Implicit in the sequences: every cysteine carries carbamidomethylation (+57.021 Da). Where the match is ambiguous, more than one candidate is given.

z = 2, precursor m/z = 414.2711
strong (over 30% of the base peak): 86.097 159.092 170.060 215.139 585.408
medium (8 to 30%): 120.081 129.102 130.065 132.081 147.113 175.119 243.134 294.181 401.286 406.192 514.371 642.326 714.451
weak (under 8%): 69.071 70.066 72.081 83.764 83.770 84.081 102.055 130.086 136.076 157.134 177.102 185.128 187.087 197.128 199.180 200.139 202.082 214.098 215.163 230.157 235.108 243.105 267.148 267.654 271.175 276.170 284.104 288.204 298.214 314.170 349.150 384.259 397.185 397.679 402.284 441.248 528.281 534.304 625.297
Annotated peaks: 175.119 is y1+ +R; 288.204 is y2+ +I; 401.286 is y3+ +L; 514.371 is y4+ +I; 585.408 is y5+ +A; 714.451 is y6+ +E; 243.134 is b2+ +IE; 314.170 is b3+ +A; 271.175 is y2-NH3+; 384.259 is y3-NH3+; 215.139 is a2+; 157.134 is internal-AI-CO; 185.128 is internal-AI; 298.214 is internal-AIL; 86.097 is imm. L/I; 102.055 is imm. E
Call: IEAILIR, low, 50%; or LEALIIR, low, 50%
Leucine and isoleucine cannot be told apart here.
Precursor neutral mass: 826.528 Da

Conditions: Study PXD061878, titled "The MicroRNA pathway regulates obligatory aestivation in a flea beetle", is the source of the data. Sample organism: Psylliodes chrysocephalus. Sample details: material: whole body, adult females (pool of 4). Proteins were cut into peptides with trypsin. Precursors were fragmented using HCD; instrument: Q Exactive.